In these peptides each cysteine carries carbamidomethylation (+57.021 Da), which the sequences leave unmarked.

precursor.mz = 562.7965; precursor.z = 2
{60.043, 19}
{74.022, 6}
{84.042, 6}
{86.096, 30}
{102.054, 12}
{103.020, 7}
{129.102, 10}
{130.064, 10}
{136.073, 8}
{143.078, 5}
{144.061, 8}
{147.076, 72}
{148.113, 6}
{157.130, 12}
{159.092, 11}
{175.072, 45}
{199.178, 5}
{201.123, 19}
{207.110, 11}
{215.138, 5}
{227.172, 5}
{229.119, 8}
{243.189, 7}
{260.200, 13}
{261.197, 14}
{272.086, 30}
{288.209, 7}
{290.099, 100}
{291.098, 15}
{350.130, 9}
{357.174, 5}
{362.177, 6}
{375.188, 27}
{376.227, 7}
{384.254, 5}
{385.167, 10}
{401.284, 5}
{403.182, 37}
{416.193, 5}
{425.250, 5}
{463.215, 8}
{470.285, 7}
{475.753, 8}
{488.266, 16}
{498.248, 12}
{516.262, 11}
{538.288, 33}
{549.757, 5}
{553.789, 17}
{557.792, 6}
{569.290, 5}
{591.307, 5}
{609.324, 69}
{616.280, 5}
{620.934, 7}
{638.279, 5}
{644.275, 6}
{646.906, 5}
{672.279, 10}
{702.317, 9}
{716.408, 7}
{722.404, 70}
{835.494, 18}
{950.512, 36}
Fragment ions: 260.200 = y2 +LK, 538.288 = y4 +YD, 609.324 = y5 +A, 722.404 = y6 +L, 835.494 = y7 +L, 950.512 = y8 +D, 175.072 = b2 +SS, 290.099 = b3 +D, 403.182 = b4 +L, 516.262 = b5 +L, 129.102 = y1-H2O, 591.307 = y5-H2O, 272.086 = b3-H2O, 385.167 = b4-H2O, 569.290 = b6-H2O, 147.076 = a2, 375.188 = a4, 553.789 = precursor-H2O²⁺, 201.123 = internal DL-CO, 229.119 = internal DL, 86.096 = imm L/I, 136.073 = imm Y
Peptide call: SSDLLAYDLK - very strong
Molecular formula: C50H81N11O18
Monoisotopic mass: 1123.5761 Da
Precursor mass error: +2.1 ppm
Share of listed intensity explained: 67%
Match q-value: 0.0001

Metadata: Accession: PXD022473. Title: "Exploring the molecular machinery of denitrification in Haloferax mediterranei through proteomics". Sample origin: Haloferax mediterranei ATCC 33500. Conditions of this sample: strain: R-4 (ATCC 33500); material: membrane fraction (detergent micelles); genotype: wild type; treatment: anaerobic with 50 mM nitrate (denitrifying); time: 6 days anaerobic incubation; medium: 20% salt water with 0.5% yeast extract; extract: Triton X-100 solubilised membrane proteins; method: reversed-phase peptide LC, positive ESI QTOF, Auto MS/MS. Proteins were cut into peptides with trypsin. Peptides were fragmented with CID.